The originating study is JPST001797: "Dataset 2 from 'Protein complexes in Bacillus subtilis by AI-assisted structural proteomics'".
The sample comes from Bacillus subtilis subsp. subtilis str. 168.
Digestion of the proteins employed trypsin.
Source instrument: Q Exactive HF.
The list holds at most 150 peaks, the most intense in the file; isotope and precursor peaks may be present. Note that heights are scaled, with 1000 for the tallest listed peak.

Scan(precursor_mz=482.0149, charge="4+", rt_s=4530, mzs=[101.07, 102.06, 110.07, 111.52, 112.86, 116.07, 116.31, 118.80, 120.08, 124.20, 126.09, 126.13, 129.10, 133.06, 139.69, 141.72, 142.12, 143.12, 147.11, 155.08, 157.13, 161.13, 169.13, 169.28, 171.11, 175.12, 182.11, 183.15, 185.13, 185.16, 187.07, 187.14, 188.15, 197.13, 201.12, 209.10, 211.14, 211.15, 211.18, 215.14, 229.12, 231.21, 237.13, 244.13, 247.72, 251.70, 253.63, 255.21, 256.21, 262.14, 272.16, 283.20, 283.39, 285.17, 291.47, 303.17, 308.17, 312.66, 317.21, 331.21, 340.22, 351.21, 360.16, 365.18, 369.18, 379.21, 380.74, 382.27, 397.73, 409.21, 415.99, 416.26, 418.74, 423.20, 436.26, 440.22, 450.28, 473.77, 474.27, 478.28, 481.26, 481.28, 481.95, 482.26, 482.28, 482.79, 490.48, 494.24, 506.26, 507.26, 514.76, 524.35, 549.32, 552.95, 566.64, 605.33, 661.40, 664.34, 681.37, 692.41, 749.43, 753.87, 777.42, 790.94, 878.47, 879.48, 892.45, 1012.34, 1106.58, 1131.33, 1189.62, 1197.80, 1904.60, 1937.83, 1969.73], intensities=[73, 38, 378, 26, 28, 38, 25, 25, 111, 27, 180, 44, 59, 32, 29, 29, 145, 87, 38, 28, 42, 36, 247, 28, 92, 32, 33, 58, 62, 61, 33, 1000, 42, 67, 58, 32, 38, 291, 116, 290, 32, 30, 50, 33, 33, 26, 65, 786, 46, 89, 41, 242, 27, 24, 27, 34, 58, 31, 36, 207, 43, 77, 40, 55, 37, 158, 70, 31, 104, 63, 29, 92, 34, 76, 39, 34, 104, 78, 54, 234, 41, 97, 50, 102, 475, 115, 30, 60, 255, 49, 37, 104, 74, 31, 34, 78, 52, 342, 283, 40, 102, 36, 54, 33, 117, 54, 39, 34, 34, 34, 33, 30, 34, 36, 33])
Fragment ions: [(110.07, "imm H"), (120.08, "imm F"), (129.10, "y1-H2O"), (147.11, "y1"), (187.14, "a2"), (188.15, "a2 isotope"), (197.13, "b2-H2O"), (215.14, "b2"), (244.13, "y2-H2O"), (253.63, "y4++"), (262.14, "y2"), (272.16, "b3"), (303.17, "y5++"), (308.17, "internal AHV"), (360.16, "internal PFD"), (379.21, "internal GLAH"), (409.21, "y3"), (423.20, "internal HVAD"), (506.26, "y4"), (507.26, "y4 isotope"), (605.33, "y5"), (692.41, "b7"), (878.47, "b9"), (879.48, "b9 isotope"), (1106.58, "b11"), (1189.62, "b12-H2O")]
Proposed peptide: TIGLAHVADLDTIVPFDK
Estimated confidence: secure, 99%
Close rivals: -
Mods: none
Precursor error: -0.0 ppm
Matched intensity: 31%
Backbone bonds with an ion: 10 of 17
Taxon: Bacillus subtilis
Measured neutral mass: 1924.030 Da